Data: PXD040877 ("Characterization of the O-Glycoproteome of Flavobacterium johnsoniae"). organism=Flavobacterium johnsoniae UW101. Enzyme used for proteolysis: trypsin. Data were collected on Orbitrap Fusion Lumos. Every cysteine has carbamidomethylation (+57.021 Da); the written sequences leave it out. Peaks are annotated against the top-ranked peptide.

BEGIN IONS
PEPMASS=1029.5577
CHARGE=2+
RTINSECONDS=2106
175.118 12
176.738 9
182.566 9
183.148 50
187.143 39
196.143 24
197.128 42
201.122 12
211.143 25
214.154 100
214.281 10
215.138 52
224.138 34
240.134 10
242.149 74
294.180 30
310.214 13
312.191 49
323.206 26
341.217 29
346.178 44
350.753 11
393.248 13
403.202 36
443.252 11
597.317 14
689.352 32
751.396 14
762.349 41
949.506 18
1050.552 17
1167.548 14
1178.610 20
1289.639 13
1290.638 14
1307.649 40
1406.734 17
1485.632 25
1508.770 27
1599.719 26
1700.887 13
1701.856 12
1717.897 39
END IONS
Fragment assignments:
689.352,y6
949.506,y8 +FI
1050.552,y9 +T
1178.610,y10 +Q
1307.649,y11 +E
1406.734,y12 +V
1717.897,y15 +PIT
242.149,b2 +QI
341.217,b3 +V
1289.639,y11-18
1290.638,y11-17
1700.887,y15-17
224.138,b2-18
323.206,b3-18
214.154,a2
183.148,internal-PI-28
187.143,internal-IT-28
197.128,internal-VP
201.122,internal-TV
211.143,internal-PI
215.138,internal-IT
294.180,internal-PIT-18
310.214,internal-IVP
312.191,internal-PIT
Peptide: QIVPITVEQTFINENGKK
P(correct): 0.90
Modified residues: none; Elemental formula: C92H152N24O29; Share of listed intensity explained: 69%; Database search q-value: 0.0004; Source protein: acetyl-CoA C-acyltransferase (Fjoh_4755, A5FAL9); Protein positions: 190-207; Organism: Flavobacterium johnsoniae; Residues whose order the peaks leave open: Q1-I2, P4-T6, F11-I12, N13-K18